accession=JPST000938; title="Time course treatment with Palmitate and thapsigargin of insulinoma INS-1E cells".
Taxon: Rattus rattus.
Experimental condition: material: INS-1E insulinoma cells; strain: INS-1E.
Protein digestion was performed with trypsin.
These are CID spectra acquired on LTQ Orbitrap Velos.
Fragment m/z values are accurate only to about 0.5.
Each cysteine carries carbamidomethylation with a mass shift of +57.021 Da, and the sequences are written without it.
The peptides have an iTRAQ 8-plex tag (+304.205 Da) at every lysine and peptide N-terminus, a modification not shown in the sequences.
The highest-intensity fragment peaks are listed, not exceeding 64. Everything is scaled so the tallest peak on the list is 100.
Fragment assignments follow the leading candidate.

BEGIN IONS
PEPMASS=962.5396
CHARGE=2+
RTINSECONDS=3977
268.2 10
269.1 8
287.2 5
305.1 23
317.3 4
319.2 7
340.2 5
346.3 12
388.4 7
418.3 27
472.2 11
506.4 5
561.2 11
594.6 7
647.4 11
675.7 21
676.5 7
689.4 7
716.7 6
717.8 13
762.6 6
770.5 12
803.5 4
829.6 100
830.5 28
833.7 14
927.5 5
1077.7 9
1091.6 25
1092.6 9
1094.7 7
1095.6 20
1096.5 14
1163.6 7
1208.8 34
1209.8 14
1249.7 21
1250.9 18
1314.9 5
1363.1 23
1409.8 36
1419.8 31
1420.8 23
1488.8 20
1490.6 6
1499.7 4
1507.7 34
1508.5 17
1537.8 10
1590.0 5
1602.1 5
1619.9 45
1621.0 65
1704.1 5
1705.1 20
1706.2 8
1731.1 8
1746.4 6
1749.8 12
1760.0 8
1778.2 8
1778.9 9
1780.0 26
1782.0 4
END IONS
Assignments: 829.6: y(7)+, 1208.8: b(9)+, 1419.8: y(13)+, 830.5: y(7)+ 13C, 418.3: b(1)+, 1091.6: y(9)+, 1420.8: y(13)+ 13C, 675.7: b(4)+, 1249.7: y(11)+, 1488.8: y(14)-H2O+, 1095.6: b(8)+, 1209.8: b(9)+ 13C, 1096.5: b(8)+ 13C, 833.7: b(6)+, 1749.8: b(14)+, 647.4: a(4)+, 1537.8: b(12)+, 1077.7: b(8)-H2O+, 1092.6: y(9)+ 13C, 762.6: b(5)+, 716.7: y(6)+, 927.5: y(8)-NH3+
Candidate: LSGLSAFDIAEELVR
Posterior probability: 0.99
Formula: C79[13C]7H142N21[15N]O27
Calculated monoisotopic mass: 1923.0620 Da
Mass error: +1.4 ppm
Cleavages seen: 9 of 14
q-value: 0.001
Stretches of unproven order: G3-L4, F7-D8, A10-E12, L13-V14